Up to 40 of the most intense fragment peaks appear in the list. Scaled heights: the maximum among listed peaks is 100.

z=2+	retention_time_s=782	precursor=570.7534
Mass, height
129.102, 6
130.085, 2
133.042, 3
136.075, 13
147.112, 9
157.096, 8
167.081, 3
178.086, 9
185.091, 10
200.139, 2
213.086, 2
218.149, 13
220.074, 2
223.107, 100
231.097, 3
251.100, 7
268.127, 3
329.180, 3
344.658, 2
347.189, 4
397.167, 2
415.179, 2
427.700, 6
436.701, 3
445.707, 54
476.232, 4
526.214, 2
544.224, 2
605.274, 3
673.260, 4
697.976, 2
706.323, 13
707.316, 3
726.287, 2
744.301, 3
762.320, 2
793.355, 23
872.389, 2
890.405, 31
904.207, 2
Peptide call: SYPSTEEEAK
Estimated probability: 99%
Not ruled out: n/a
Modifications: none
Elemental formula: C48H73N11O21
Error: -5.3 ppm
Protein match: Cystein proteinase inhibitor protein salarin (salarin, Q70SU8)
Taxon: Salmo salar
Measured neutral mass: 1139.492 Da
Order not fixed by the main ion series: S1-Y2
Peak annotations:
129.102  y1-H2O
130.085  y1-NH3
136.075  Imm-Y
147.112  y1
157.096  internal PS-CO
167.081  internal PS-H2O
185.091  internal PS
200.139  y2-H2O
213.086  internal TE-H2O
218.149  y2
223.107  a2
231.097  internal TE
251.100  b2
329.180  y3-H2O
344.658  y6-H2O^2
347.189  y3
415.179  internal PSTE
436.701  y8-H2O^2
445.707  y8^2
476.232  y4
544.224  internal PSTEE
605.274  y5
673.260  internal PSTEEE
706.323  y6
793.355  y7
872.389  y8-H2O
890.405  y8

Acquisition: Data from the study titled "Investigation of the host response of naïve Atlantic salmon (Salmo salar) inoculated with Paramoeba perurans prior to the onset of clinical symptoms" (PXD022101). Organism(s): Salmo salar. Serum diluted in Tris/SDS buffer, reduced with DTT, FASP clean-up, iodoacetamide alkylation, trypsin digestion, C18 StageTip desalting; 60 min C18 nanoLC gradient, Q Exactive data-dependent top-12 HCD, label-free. Sample details: material: blood serum. The enzyme used for digestion was trypsin. Acquired on Q Exactive with HCD.